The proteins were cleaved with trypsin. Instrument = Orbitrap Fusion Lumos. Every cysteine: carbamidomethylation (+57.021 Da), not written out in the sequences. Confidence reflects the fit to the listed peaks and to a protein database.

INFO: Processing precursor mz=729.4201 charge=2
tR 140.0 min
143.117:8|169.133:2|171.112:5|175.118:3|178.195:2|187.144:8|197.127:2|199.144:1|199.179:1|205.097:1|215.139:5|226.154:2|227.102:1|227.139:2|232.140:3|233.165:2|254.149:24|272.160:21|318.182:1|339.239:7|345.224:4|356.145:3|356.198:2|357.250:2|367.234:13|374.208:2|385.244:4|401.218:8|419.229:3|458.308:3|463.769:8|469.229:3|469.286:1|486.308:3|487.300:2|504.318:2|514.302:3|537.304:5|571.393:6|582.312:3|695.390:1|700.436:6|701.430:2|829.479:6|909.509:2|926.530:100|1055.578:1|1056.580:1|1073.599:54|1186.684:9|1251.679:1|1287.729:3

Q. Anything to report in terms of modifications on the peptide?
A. No, none.

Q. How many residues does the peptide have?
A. The peptide is 13 residues long.

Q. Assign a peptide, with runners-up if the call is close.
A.
* GLTIFPEELIIGR 99%

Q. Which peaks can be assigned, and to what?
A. y8 at 926.530; y9 at 1073.599; b3-18 at 254.149; b3 at 272.160; b4-18 at 367.234; y10 at 1186.684; internal LT-28 at 187.144; y8^2+ at 463.769; a2 at 143.117; y7 at 829.479; y6 at 700.436; y5 at 571.393; internal LT at 215.139; y9^2+ at 537.304; b2 at 171.112; b4 at 385.244; y3 at 345.224; internal PEEL at 469.229; b5-18 at 514.302; y11 at 1287.729; y4 at 458.308; internal PEELI at 582.312; y2 at 232.140; internal PEE at 356.145; y1 at 175.118; a4 at 357.250; internal LT-18 at 197.127; y8-17 at 909.509; internal PE at 227.102; y9-17 at 1056.580; y9-18 at 1055.578

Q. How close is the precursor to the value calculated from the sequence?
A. Theoretical m/z 729.4218; mass error -2.3 ppm.

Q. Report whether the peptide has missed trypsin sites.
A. It has none.